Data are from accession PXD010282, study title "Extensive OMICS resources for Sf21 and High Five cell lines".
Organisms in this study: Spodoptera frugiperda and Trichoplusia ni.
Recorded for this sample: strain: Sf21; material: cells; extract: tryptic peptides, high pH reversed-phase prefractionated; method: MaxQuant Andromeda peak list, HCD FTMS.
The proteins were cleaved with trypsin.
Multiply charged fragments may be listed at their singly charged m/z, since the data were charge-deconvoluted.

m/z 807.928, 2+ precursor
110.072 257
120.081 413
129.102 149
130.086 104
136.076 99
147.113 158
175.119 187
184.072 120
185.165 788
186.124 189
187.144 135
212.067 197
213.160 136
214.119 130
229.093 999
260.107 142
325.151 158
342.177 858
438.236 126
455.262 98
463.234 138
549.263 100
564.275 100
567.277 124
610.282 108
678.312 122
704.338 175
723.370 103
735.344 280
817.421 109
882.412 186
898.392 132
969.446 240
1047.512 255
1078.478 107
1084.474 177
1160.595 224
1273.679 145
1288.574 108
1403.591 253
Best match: NNLLITELHEYQK
Assignment confidence: 0.99
Modified residues: none
Chemical formula: C72H115N19O23
Calculated mass: 1613.8413 Da
Matched intensity: 50%
Backbone bonds with an ion: 9 of 12
Precursor neutral mass: 1613.841 Da
Residues whose order the peaks leave open: T6-E7, Y11-Q12
What each peak is: 147.113 y1, 438.236 y3, 567.277 y4, 704.338 y5, 817.421 y6, 1047.512 y8, 1160.595 y9, 1273.679 y10, 229.093 b2, 342.177 b3, 455.262 b4, 129.102 y1-H2O, 130.086 y1-NH3, 549.263 y4-H2O, 212.067 b2-NH3, 325.151 b3-NH3, 110.072 H immonium, 136.076 Y immonium